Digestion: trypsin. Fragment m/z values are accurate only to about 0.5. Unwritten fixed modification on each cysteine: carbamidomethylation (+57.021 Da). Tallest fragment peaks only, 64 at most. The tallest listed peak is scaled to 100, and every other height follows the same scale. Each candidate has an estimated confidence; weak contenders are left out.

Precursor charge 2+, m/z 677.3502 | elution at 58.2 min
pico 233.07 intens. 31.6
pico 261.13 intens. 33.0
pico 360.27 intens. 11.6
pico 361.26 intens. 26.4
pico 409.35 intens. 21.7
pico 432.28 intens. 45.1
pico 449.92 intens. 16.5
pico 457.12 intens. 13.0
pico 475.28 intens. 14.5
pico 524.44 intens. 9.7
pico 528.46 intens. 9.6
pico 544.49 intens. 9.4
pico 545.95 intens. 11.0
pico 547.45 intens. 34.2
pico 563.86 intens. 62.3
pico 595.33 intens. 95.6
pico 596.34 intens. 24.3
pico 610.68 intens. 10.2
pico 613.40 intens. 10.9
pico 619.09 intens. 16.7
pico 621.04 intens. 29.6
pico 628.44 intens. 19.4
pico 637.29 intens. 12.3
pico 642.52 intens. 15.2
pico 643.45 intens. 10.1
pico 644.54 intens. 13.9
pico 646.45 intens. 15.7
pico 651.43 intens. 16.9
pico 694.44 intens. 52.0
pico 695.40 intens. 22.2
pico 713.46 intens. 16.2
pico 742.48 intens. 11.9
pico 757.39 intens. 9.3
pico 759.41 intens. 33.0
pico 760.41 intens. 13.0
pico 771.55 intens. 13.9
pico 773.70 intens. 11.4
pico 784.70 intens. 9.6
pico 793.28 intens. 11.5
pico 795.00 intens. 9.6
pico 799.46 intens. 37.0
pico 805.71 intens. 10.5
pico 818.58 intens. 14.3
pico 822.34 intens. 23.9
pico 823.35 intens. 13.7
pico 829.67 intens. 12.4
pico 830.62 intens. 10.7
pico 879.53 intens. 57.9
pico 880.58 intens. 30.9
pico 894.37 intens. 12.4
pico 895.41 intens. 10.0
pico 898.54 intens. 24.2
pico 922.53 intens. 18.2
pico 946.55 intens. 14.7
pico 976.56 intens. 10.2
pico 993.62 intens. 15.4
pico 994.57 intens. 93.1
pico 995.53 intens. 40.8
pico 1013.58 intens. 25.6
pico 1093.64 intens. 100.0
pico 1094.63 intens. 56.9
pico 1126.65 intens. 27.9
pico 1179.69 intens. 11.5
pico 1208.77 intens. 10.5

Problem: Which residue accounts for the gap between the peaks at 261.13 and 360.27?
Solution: The two peaks differ by 99.14; this matches valine (V), residue mass 99.07.

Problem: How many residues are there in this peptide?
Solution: 11 residues long.

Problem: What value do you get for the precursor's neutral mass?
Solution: That works out to 1352.686 Da: (m/z − 1.00728) × 2.

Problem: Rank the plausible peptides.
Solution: IFVDGQVYAWR (confidence 0.99)

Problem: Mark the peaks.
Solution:
m/z 361.26: y2
m/z 432.28: y3
m/z 595.33: y4
m/z 694.44: y5
m/z 822.34: y6
m/z 879.53: y7
m/z 994.57: y8
m/z 1093.64: y9
m/z 547.45: y9^2
m/z 621.04: y10^2
m/z 261.13: b2
m/z 360.27: b3
m/z 475.28: b4
m/z 759.41: b7
m/z 922.53: b8
m/z 993.62: b9
m/z 1179.69: b10
m/z 742.48: b7-17
m/z 233.07: a2
m/z 976.56: b9-17 or y8-18
m/z 596.34: y4 isotope
m/z 695.40: y5 isotope
m/z 760.41: b7 isotope
m/z 823.35: y6 isotope
m/z 880.58: y7 isotope
m/z 995.53: y8 isotope
m/z 1094.63: y9 isotope

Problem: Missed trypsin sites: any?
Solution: None.

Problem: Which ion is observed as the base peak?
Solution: The m/z 1093.64 peak is y9, meaning the last 9 residues (VDGQVYAWR), charge 1+.